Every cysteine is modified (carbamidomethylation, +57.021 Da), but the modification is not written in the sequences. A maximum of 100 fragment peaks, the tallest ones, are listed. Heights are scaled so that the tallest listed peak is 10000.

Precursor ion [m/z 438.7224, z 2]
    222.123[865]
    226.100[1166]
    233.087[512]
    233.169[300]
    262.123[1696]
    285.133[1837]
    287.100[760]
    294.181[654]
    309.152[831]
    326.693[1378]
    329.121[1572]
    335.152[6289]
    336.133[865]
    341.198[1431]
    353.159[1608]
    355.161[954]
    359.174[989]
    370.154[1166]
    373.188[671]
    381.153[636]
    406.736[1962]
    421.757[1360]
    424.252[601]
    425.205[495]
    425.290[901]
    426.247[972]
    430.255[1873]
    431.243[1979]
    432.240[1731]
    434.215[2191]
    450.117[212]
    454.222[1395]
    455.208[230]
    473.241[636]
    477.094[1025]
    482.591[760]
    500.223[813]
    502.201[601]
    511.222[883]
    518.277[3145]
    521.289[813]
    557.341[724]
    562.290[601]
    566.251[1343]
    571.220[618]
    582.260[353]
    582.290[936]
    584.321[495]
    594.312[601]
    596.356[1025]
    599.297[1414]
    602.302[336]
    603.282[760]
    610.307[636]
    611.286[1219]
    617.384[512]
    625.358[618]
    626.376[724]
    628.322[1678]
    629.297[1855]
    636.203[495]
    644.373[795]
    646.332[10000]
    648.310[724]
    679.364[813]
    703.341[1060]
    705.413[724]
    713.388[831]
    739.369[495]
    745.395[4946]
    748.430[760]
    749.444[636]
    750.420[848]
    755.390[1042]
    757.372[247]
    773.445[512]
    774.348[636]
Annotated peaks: y2 +FK = 294.181; y3 +H = 431.243; y4 +S = 518.277; y5 +Q = 646.332; y6 +V = 745.395; b3 +MVQ = 359.174; y5-18 = 628.322; y5-17 = 629.297; internal-QSH = 353.159; internal-QSHF = 500.223
Plausible peptides: {"MVQSHFK": 0.99}
Formula: C39H61N11O10S
Calculated mass: 875.4324 Da
Mass error: -2.4 ppm
Bonds covered: 5 of 6
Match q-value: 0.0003

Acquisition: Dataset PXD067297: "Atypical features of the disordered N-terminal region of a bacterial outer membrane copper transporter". The material is from Caulobacter vibrioides NA1000. Conditions of this sample: strain: NA1000; medium: PYE. enzyme=trypsin. Acquisition was done on timsTOF Pro.